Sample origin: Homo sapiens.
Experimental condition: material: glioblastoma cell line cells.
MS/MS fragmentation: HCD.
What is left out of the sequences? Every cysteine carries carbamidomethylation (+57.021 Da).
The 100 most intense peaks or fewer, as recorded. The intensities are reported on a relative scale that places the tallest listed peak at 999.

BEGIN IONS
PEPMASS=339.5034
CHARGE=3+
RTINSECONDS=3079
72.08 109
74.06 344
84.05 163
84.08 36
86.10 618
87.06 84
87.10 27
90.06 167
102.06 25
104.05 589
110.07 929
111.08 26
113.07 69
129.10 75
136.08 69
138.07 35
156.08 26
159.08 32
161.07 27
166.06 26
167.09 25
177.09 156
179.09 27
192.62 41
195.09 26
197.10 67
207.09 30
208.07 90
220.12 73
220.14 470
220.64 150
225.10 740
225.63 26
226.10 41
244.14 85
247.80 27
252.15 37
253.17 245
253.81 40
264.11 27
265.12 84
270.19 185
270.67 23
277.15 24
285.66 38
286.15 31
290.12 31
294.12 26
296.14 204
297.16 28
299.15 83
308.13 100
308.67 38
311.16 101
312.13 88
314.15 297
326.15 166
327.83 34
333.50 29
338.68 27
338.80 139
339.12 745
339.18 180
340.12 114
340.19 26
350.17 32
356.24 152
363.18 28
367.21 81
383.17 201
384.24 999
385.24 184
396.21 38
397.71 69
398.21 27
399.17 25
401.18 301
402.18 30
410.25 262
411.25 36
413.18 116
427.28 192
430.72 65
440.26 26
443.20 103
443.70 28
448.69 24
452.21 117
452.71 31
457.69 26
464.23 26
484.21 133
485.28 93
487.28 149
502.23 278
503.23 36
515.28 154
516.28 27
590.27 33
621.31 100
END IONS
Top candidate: LRNMTSHSA (confidence 99%)
Modified residues: none; Chemical formula: C40H69N15O14S; Monoisotopic mass: 1015.4869 Da; Intensity explained: 64%; Backbone bonds with an ion: 8 of 8; Source protein: Cell division cycle protein 20 homolog (CDC20, Q12834); Neutral mass: 1015.488 Da; Order not fixed by the main ion series: none
Fragment assignments:
y1: 90.06
y2: 177.09
y3: 314.15
y4: 401.18
y5: 502.23
y8^2: 452.21
b2: 270.19
b3: 384.24
b3^2: 192.62
b4: 515.28
b5^2: 308.67
b8^2: 464.23
y2-H2O: 159.08
y3-H2O: 296.14
y4-H2O: 383.17
y6-H2O^2: 308.13
y8-H2O^2: 443.20
b2-NH3: 253.17
b3-NH3: 367.21
a3: 356.24
a4: 487.28
prec-H2O^3: 333.50
int(SH-CO): 197.10
int(SH-H2O): 207.09
int(SH): 225.10
int(SHS-H2O): 294.12
int(SHS): 312.13
int(TSH): 326.15
int(TSHS): 413.18
Imm-T: 74.06
Imm-L/I: 86.10
Imm-N: 87.06
Imm-M: 104.05
Imm-H: 110.07
Imm-L/I M+1: 87.10
Imm-H M+1: 111.08
int(SH) M+1: 226.10
b3 M+1: 385.24
y4 M+1: 402.18
y8-H2O^2 M+1: 443.70
y8^2 M+1: 452.71
y5 M+1: 503.23